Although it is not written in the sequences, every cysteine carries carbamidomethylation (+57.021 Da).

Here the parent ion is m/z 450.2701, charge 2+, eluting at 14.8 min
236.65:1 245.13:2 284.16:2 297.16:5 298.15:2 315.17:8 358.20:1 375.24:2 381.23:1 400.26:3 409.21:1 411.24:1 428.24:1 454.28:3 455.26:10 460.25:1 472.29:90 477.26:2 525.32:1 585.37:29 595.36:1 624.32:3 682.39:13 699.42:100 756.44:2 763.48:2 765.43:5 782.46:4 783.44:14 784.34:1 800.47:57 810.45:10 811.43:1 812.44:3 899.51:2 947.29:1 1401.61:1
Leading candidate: VTNLPISR
Posterior probability: 0.99
Other contenders: none found
Modifications: none; Cleavages seen: 5 of 7; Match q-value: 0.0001
Interpreted peaks:
y4++	236.65
y2-NH3	245.13
b3	315.17
y3	375.24
y4-H2O	454.28
y4-NH3	455.26
y4	472.29
y5	585.37
y6-NH3	682.39
y6	699.42
y7-H2O	782.46
y7-NH3	783.44
y7	800.47

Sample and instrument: The sample comes from Phytophthora nicotianae. Recorded for this sample: material: zoospore flagella membrane fraction; time: zoospore stage; medium: V8 liquid medium, then 2% water agar for 7 days, zoospores released in water; extract: membrane-enriched (Mem-PER), SDS-PAGE gel band in-gel tryptic digest. Digested with trypsin. The instrument in this experiment was timsTOF Pro.